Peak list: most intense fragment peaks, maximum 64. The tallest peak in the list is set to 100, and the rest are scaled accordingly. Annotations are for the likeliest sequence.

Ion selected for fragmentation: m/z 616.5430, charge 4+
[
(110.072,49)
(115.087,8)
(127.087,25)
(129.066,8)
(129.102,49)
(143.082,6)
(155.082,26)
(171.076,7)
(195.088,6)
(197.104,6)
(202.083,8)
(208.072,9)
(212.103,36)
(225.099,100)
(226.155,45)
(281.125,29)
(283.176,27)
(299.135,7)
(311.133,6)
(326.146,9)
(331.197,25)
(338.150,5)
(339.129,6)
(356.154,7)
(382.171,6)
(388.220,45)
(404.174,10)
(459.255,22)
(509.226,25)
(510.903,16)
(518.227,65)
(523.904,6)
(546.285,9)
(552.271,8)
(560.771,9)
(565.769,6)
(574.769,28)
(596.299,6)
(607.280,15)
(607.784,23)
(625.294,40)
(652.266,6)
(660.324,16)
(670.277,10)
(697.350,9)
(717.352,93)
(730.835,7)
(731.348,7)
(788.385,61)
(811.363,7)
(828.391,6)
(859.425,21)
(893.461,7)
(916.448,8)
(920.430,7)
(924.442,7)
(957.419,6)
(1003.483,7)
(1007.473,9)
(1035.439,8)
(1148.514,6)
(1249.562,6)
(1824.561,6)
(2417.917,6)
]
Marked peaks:
mz,ion
331.197,y3 +PKS
388.220,y4 +G
459.255,y5 +A
546.285,y6 +S
660.324,y7 +N
717.352,y8 +G
788.385,y9 +A
859.425,y10 +A
916.448,y11 +G
1003.483,y12 +S
607.784,y14++ +PN
225.099,b2 +SH
326.146,b3 +T
670.277,b7
404.174,b8++ +H
920.430,b9 +L
1035.439,b10 +D
518.227,b10++
1148.514,b11 +I
574.769,b11++
1249.562,b12 +T
625.294,b12++
730.835,b14++ +PN
924.442,y20-NH3++
652.266,b7-H2O
509.226,b10-H2O++
565.769,b11-H2O++
197.104,a2
115.087,internal AA-CO
127.087,internal GP-CO
129.066,internal GA
143.082,internal AA
155.082,internal GP
202.083,internal NS
212.103,internal PN
226.155,internal PK
281.125,internal PNS-H2O
283.176,internal GPK
299.135,internal PNS
356.154,internal PNSG
110.072,imm(H)
Hits:
#1 SHTSEGAHLDITPNSGAAGNSAGPKS 99%
Theoretical neutral mass: 2462.1422 Da | Precursor error: +0.3 ppm | Bond coverage: 18 of 25 | Residues whose order the peaks leave open: S1-H2, S4-A7, P13-N14, P24-S26

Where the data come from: Source organism: Homo sapiens. Recorded for this sample: strain: normal human dermal fibroblasts; material: cells; treatment: interleukin-1beta + dexamethasone; extract: cytoplasmic proteins; method: shotgun proteomics, Q Exactive. The fragmentation method was HCD.